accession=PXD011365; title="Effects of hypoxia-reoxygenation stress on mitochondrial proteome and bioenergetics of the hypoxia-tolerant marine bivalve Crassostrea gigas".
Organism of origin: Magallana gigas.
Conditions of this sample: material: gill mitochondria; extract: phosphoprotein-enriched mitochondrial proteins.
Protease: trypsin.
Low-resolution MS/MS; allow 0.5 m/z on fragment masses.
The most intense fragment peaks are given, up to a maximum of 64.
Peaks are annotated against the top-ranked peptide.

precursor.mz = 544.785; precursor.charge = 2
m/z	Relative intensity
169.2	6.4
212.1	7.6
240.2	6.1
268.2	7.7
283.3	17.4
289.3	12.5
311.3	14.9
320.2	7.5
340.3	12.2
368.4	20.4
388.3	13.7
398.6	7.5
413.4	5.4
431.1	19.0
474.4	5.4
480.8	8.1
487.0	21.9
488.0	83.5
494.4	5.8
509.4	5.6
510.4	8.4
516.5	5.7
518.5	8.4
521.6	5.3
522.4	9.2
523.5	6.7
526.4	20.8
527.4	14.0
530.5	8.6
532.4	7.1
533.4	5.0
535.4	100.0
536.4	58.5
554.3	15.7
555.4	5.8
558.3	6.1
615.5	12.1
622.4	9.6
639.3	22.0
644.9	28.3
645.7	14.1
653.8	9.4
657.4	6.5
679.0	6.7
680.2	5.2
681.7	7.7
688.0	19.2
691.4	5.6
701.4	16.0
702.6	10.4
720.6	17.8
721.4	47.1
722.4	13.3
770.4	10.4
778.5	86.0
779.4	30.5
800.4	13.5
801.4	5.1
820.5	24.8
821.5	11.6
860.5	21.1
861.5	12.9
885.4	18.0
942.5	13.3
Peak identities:
289.3,y2
388.3,y3
535.4,y4
721.4,y5
778.5,y6
488.0,y8++
516.5,y9++
212.1,b3
311.3,b4
368.4,b5
554.3,b6
701.4,b7
800.4,b8
860.5,y7-NH3
283.3,a4
555.4,b6 M+1
722.4,y5 M+1
779.4,y6 M+1
801.4,b8 M+1
861.5,y7-NH3 M+1
Candidate peptides:
1. GGPVGWFVNR - 0.99
Chemical formula: C51H73N15O12
Matched intensity: 51%
Precursor neutral mass: 1087.555 Da
Residues whose order the peaks leave open: N9-R10